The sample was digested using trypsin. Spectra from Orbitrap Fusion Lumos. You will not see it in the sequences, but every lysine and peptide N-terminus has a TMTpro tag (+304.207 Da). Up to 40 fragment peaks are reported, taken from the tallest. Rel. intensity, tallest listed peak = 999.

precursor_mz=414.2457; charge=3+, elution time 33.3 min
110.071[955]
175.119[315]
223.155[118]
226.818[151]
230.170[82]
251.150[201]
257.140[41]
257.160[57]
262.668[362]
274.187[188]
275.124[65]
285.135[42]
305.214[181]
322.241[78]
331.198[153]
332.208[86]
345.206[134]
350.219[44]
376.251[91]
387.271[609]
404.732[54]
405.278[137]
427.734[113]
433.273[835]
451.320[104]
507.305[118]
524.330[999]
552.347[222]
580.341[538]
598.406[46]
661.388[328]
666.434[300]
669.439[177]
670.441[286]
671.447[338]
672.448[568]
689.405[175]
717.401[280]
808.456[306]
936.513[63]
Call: QFHHLVR 99%
Modified residues: only the fixed ones | Formula: C51[13C]7H90N16[15N]2O12 | Observed mass: 1239.715 Da
Peak annotations: H immonium = 110.071; y(1) = 175.119; int(HL-CO) = 223.155; int(HL) = 251.150; int(FH-CO) = 257.140; y(2)-NH3 = 257.160; y(4)++ = 262.668; y(2) = 274.187; int(HH) = 275.124; int(FH) = 285.135; intact tag = 305.214; y(5)++ = 331.198; int(HLV) = 350.219; y(3) = 387.271; y(6)++ = 404.732; a(1) = 405.278; b(4)++ = 427.734; b(1) = 433.273; y(4)-NH3 = 507.305; y(4) = 524.330; a(2) = 552.347; b(2) = 580.341; y(5) = 661.388; a(3) = 689.405; b(3) = 717.401; y(6) = 808.456